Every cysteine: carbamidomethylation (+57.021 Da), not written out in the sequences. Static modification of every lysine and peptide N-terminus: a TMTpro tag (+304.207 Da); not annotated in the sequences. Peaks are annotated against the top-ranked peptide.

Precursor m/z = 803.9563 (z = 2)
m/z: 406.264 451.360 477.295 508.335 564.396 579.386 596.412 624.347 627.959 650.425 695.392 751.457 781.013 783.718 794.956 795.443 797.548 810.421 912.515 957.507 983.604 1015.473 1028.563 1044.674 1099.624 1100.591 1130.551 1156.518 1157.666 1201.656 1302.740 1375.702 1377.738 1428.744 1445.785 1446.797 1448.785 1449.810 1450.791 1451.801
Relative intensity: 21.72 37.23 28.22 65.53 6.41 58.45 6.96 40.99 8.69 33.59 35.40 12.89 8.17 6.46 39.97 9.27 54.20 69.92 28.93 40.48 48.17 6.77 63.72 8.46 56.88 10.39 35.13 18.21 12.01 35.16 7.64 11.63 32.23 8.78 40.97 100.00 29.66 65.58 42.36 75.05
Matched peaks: y2 at 508.34, y3 at 579.39, y4 at 650.43, y6 at 912.52, y9 at 1201.66, b1 at 406.26, b2 at 477.30, b3 at 624.35, b4 at 695.39, b5 at 810.42, b6 at 957.51, b7 at 1028.56, p-H2O 2+ at 794.96, p-NH3 2+ at 795.44
Shortlist:
1. TAFADFAAGK, 99%
Calculated mass: 1605.9012 Da | Error: -2.0 ppm | Intensity explained: 43% | Cleavages seen: 8 of 9 | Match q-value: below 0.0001 | Source protein: Putative secreted solute-binding protein (KY5_6176, A0A291QI87) | Protein positions: 256-265 | Organism: Streptomyces formicae | Precursor neutral mass: 1605.898 Da | Residues whose order the peaks leave open: G9-K10

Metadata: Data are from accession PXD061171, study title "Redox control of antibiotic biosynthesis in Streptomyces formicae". Derived from Streptomyces formicae. Conditions of this sample: material: whole-cell biomass; medium: SFM agar; time: 5 days growth. Digest: trypsin. Spectra were recorded on Orbitrap Eclipse using CID fragmentation.